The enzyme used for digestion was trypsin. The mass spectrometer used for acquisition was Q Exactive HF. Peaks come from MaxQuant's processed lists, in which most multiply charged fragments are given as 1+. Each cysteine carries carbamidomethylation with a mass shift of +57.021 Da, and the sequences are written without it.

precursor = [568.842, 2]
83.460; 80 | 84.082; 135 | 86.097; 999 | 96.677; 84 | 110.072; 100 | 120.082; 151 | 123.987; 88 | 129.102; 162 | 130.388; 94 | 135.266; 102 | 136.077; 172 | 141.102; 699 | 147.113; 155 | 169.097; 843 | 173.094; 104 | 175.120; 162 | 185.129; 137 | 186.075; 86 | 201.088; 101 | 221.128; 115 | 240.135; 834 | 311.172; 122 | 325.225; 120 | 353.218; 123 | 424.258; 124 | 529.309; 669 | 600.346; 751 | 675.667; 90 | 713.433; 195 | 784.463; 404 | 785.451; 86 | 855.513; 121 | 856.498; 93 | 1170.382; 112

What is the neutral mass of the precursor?
In daltons, 1135.669, from (m/z − 1.00728) × 2.

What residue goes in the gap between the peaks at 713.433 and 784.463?
The gap is 71.030, which matches alanine (A), residue mass 71.037.

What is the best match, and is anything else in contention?
LAPAAIAPSLGR (confidence 0.99)

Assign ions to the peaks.
86.097 = L/I immonium, 169.097 = AP internal, 240.135 = APA internal, 600.346 = y6, 141.102 = AP-CO internal, 529.309 = y5, 784.463 = y8, 713.433 = y7, 175.120 = y1, 185.129 = b2, 424.258 = b5, 353.218 = b4, 311.172 = APAA internal, 855.513 = y9, 325.225 = a4

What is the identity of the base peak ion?
The m/z 86.097 peak is L/I immonium, meaning the immonium ion of leucine or isoleucine.

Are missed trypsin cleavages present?
No missed sites.